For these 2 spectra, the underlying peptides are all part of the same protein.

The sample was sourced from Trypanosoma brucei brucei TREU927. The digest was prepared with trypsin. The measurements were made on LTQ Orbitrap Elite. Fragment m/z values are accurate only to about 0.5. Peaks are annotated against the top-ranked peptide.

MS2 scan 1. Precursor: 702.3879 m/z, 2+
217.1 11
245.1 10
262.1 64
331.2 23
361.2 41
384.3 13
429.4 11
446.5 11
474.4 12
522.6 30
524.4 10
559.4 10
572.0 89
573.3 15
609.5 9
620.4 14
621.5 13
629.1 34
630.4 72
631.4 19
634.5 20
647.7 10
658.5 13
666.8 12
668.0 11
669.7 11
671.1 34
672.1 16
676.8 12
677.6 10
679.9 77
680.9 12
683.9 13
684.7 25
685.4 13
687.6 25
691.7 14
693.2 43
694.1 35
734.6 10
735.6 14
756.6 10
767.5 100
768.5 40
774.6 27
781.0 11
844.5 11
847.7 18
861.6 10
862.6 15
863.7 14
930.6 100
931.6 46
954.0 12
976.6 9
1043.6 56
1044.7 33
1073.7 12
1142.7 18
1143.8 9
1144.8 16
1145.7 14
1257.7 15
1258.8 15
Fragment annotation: {"y3 +ALK": 331.2, "y6 +GLE": 630.4, "y7 +H": 767.5, "y7++": 384.3, "y8 +Y": 930.6, "y9 +L": 1043.6, "y9++": 522.6, "y10 +V": 1142.7, "y10++": 572.0, "y11++ +N": 629.1, "b2 +FN": 262.1, "b3 +V": 361.2, "b4 +L": 474.4, "b9": 1073.7, "b10 +A": 1144.8, "b11 +L": 1257.7, "b2-NH3": 245.1, "a5": 609.5, "parent-H2O++": 693.2, "y6 isotope": 631.4, "y7 isotope": 768.5, "y8 isotope": 931.6, "y9 isotope": 1044.7, "y10 isotope": 1143.8, "b10 isotope": 1145.7, "b11 isotope": 1258.8}
Proposed sequence: FNVLYHGLEALK
Reliability: 99%

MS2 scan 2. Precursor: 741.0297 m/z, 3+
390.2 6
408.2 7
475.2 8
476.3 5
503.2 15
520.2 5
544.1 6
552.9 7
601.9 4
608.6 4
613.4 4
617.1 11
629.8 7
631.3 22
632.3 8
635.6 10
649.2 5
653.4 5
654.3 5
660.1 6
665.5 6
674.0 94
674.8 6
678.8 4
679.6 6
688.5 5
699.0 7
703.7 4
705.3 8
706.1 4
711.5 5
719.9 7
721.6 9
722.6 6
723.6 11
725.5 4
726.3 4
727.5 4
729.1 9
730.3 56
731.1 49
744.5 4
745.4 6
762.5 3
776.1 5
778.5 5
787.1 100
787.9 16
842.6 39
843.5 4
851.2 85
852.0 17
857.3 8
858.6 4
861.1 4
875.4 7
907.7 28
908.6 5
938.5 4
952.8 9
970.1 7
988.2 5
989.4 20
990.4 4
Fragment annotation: {"y5": 653.4, "y10++": 617.1, "y11++ +N": 674.0, "y12++ +L": 730.3, "y13++ +L": 787.1, "y14++ +Q": 851.2, "y15++ +L": 907.7, "b3 +EDY": 408.2, "b5 +LQ": 649.2, "b6 +L": 762.5, "b7 +L": 875.4, "y12-H2O++": 721.6, "b4-H2O": 503.2, "b5-H2O": 631.3, "b7-H2O": 857.3, "b8 or y16++": 989.4}
Proposed sequence: EDYLQLLNQEQHGMLYAR
Reliability: 99%

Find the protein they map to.
Translation initiation factor IF-2, chloroplastic (Tb07.28B13.850, Q57WE3).

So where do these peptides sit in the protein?
EDYLQLLNQEQHGMLYAR (479-496), FNVLYHGLEALK (591-602).

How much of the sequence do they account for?
30 of 787 amino acid residues (4%).